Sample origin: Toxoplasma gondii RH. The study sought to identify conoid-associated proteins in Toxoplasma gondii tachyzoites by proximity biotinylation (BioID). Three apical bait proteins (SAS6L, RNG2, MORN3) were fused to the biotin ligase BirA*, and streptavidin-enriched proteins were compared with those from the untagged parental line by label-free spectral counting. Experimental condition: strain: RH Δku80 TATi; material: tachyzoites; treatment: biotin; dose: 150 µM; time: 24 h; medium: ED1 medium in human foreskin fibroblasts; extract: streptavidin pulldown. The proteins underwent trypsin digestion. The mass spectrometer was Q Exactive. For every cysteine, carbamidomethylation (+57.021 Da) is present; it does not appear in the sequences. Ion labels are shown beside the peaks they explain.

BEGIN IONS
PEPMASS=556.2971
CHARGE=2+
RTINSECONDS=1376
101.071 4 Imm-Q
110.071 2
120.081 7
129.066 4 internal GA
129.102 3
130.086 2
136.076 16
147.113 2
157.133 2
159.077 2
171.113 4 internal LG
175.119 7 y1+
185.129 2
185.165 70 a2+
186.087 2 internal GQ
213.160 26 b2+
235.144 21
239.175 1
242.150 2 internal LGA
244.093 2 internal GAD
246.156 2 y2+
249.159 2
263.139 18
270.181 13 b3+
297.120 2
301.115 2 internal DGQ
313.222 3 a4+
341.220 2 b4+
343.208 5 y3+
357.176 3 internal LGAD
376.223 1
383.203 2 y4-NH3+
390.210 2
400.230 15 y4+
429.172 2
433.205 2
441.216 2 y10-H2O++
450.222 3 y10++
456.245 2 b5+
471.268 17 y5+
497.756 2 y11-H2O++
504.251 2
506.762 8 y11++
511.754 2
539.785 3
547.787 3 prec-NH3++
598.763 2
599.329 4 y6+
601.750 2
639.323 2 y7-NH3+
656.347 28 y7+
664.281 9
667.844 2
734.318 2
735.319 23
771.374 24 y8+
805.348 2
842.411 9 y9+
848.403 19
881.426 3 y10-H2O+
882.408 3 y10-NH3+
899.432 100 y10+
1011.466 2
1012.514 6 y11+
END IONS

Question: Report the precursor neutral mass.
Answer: 1110.580 Da, i.e. (m/z − 1.00728) × 2.

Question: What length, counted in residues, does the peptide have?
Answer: The peptide has 12 residues.

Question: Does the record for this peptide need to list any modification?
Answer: None to report.

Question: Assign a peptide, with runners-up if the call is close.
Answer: VLGADGQAGPAR (very high)
Apparently also in the isolation window: VYIACNSGAR, charge 2, m/z 555.77; its peaks: b2+ 263.139; b3+ 376.223; y4+ 390.210; y5+ 504.251; y6+ 664.281; y7+ 735.319; y8+ 848.403; y9+ 1011.466